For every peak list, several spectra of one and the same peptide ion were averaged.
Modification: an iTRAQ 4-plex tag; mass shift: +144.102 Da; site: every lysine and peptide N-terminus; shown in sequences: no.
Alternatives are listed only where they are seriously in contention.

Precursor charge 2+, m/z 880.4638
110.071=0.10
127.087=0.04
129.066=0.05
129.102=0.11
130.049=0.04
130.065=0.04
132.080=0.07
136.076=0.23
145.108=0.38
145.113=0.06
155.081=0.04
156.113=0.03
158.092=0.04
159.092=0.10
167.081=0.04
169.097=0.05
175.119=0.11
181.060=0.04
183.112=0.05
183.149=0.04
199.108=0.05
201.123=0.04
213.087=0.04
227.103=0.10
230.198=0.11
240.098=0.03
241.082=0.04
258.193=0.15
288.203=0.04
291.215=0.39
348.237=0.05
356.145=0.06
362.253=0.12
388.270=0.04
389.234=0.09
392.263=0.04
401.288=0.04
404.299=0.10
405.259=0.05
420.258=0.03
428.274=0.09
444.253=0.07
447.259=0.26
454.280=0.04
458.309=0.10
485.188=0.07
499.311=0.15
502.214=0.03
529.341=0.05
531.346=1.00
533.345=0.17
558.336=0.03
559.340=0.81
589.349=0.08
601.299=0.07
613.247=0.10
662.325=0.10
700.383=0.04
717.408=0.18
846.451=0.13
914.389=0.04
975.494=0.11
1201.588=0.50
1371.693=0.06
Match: IMGIPEEEQMGLLR
Match confidence: confident
PTMs: only the fixed ones
Elemental formula: C73[13C]3H130N19[15N]O23S2
Matched intensity: 57%
Cleavages seen: 11 of 13
Residues the ladder does not order: G3-I4, P5-E6
Identified fragments:
175.119: y1 +R
288.203: y2 +L
401.288: y3 +L
458.309: y4 +G
589.349: y5 +M
717.408: y6 +Q
846.451: y7 +E
975.494: y8 +E
1201.588: y10 +PE
601.299: y10²⁺
1371.693: y12 +GI
258.193: b1 +I
389.234: b2 +M
559.340: b4 +GI
158.092: y1-NH3
700.383: y6-NH3
230.198: a1
531.346: a4
356.145: internal PEE
485.188: internal PEEE
613.247: internal PEEEQ
145.108: tag ion

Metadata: Sample: Plasmodium falciparum. Fragmentation type: HCD.